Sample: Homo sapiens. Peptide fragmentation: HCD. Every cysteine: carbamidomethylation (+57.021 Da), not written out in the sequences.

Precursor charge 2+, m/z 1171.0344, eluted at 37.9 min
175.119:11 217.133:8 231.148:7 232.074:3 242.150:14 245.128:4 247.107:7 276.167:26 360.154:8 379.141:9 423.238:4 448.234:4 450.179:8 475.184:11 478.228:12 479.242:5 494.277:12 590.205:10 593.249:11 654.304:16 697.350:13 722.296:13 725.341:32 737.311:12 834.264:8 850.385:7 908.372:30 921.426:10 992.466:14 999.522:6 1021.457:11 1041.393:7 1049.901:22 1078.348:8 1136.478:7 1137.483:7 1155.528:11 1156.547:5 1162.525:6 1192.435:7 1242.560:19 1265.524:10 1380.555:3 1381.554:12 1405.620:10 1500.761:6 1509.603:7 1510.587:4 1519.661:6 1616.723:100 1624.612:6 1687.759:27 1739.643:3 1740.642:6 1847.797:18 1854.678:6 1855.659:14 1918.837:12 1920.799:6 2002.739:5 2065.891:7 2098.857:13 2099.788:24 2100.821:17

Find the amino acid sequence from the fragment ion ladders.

The precursor at m/z 1171.0344, charge 2+, has a neutral mass of 2340.054 Da.

From a start of water plus a proton (19.018), the y ions read from the C-terminal end:
y1 175.119: +156.101 = R
y3 448.234: +273.115 = a gap (could be C(+57.02) + L/I, or S + W, in either order)
y5 737.311: +289.077 = a gap (could be C(+57.02) + E, in either order)
y6 850.385: +113.074 = L/I
y7 921.426: +71.041 = A
y8 992.466: +71.040 = A
y9 1155.528: +163.062 = Y
y10 1242.560: +87.032 = S
y11 1405.620: +163.060 = Y
y12 1519.661: +114.041 = N
y13 1616.723: +97.062 = P
y14 1687.759: +71.036 = A
y15 1847.797: +160.038 = C(+57.02)
y16 1918.837: +71.040 = A
y17 2065.891: +147.054 = F
Step from the final y ion to the whole peptide (MH+): 275.17 = a gap (could be F + K, in either order)

Reading from the N-terminal end, the b series starts at a proton (1.007):
b2 276.167: +275.160 = a gap (could be F + K, in either order)
b3 423.238: +147.071 = F
b4 494.277: +71.039 = A
b5 654.304: +160.027 = C(+57.02)
b6 725.341: +71.037 = A

Partial sequence: {275.160}FACAPNYSYAAL{289.077}{273.115}R. L is written for L/I.

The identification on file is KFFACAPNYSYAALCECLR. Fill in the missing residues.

KF accounts for the 275.160 gap (calc. 275.163).
C[Carbamidomethyl]E accounts for the 289.077 gap (calc. 289.073).
C[Carbamidomethyl]L accounts for the 273.115 gap (calc. 273.115).
The whole peptide comes to 2340.049 Da, against 2340.054 measured.

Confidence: 0.98
Peaks accounted for: y1 = 175.119, y3 = 448.234, y5 = 737.311, y6 = 850.385, y7 = 921.426, y8 = 992.466, y9 = 1155.528, y10 = 1242.560, y11 = 1405.620, y12 = 1519.661, y13 = 1616.723, y14 = 1687.759, y15 = 1847.797, y16 = 1918.837, y17 = 2065.891, b2 = 276.167, b3 = 423.238, b4 = 494.277, b5 = 654.304, b6 = 725.341, a6 = 697.350, parent-NH3++ = 1162.525, int(AC) = 232.074, int(FAC) = 379.141, int(FACA) = 450.179